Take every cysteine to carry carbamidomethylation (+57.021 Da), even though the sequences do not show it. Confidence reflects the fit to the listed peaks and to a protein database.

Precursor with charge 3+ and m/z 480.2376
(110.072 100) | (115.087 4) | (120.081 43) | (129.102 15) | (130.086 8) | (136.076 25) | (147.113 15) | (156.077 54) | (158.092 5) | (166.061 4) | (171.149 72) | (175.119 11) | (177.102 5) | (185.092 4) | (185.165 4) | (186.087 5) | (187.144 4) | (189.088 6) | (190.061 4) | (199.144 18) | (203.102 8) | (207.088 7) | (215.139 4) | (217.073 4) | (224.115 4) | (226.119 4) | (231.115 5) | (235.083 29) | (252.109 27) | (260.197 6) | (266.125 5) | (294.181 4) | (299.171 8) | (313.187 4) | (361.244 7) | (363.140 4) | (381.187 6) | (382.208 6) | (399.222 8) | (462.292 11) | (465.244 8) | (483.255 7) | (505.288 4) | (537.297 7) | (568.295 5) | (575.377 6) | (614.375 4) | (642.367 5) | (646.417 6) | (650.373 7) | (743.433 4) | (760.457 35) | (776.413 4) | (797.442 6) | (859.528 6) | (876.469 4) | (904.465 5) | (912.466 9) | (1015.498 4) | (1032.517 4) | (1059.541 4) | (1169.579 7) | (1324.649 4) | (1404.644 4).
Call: NHQFDFLRPQH
Certainty: almost certain, 99%
Other possibilities: none
Theoretical neutral mass: 1437.6902 Da | Share of listed intensity explained: 45% | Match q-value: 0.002 | Measured neutral mass: 1437.691 Da | Specificity: one end was not made by the enzyme
Matched peaks:
110.072 immonium H
120.081 immonium F
156.077 y1+
224.115 a2+
226.119 internal-PQ
235.083 b2-NH3+
252.109 b2+
266.125 y2-H2O+
363.140 b3-NH3+
381.187 y3+
399.222 y6++
537.297 y4+
650.373 y5+
797.442 y6+
912.466 y7+
1059.541 y8+
1169.579 y9-H2O+
1324.649 y10+

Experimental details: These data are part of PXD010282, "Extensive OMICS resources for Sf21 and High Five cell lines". The study covers Spodoptera frugiperda and Trichoplusia ni. Recorded for this sample: strain: Sf21; material: cells; extract: tryptic peptides, high pH reversed-phase prefractionated; method: MaxQuant Andromeda peak list, HCD FTMS. Enzyme used for proteolysis: trypsin. Fragment m/z values are singly charged equivalents where a charge could be assigned, and as recorded otherwise.